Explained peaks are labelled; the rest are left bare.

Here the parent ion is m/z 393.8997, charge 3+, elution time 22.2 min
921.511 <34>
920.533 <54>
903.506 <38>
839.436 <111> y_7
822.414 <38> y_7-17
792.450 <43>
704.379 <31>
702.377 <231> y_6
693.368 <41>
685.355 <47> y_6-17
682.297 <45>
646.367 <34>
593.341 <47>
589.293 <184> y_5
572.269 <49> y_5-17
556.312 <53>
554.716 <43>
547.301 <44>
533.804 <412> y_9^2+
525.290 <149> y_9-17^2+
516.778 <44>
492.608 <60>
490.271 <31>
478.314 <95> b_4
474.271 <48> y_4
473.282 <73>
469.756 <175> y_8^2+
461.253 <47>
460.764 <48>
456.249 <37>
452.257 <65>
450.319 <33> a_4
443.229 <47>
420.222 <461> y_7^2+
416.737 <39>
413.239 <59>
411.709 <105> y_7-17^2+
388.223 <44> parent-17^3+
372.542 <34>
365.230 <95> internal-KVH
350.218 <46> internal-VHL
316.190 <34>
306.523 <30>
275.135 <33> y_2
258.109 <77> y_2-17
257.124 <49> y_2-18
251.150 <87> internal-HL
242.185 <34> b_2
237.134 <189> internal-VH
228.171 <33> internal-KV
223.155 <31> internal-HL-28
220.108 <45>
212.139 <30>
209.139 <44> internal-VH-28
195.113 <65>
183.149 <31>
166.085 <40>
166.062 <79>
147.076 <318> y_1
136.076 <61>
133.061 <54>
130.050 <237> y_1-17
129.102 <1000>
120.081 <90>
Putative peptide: IKVHLDKAQQ
Probability correct: 99%
Precursor mass error: +0.1 ppm | Bond coverage: 8 of 9 | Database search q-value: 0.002 | Protein: Small ribosomal subunit protein eS7 (RPS7, P62081) | Protein positions: 154-163 | Taxon: Homo sapiens | Precursor neutral mass: 1178.677 Da | Cleavage: one end was not made by the enzyme | Residues the ladder does not order: K7-A8

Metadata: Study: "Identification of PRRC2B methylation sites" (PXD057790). Organism(s): Homo sapiens. Sample conditions: strain: HEK 293T; extract: chymotrypsin digest. The proteins were cleaved with chymotrypsin. Spectra were recorded on Q Exactive using HCD fragmentation.